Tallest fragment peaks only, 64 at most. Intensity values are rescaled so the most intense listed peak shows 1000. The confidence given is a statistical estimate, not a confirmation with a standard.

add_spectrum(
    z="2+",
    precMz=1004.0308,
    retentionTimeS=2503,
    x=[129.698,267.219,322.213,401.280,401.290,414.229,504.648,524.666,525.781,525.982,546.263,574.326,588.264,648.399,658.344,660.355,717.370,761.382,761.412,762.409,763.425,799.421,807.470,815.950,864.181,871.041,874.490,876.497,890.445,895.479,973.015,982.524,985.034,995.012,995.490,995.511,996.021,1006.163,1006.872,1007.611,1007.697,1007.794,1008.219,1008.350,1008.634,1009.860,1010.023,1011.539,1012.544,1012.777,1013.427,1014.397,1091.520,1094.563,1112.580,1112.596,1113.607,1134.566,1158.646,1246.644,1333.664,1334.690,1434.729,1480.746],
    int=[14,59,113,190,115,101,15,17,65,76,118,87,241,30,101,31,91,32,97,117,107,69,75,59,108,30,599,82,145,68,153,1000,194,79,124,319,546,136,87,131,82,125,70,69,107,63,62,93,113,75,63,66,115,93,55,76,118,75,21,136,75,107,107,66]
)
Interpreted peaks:
* 401.290 = y3
* 761.412 = y7
* 874.490 = y8
* 1011.539 = y9
* 1112.596 = y10
* 895.479 = b7
* 1246.644 = b10
* 1333.664 = b11
* 1434.729 = b12
* 658.344 = b5-NH3
* 995.012 = p-H2O++
* 995.511 = p-NH3++
* 996.021 = p-NH3++ iso1
* 1012.544 = y9 iso1
Possible sequences:
1) IVQK(+43.01)YGYTHLSTGDLLR, probability 20%
2) (+43.01)-IVQKYGYTHLSTGDLLR, probability 20%
3) none of these, probability 60%

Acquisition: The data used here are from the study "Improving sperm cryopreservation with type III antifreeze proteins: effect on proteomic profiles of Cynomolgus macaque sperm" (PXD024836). Conditions of this sample: organism: Macaca fascicularis; material: sperm. Proteins were cut into peptides with trypsin. Which instrument? timsTOF Pro.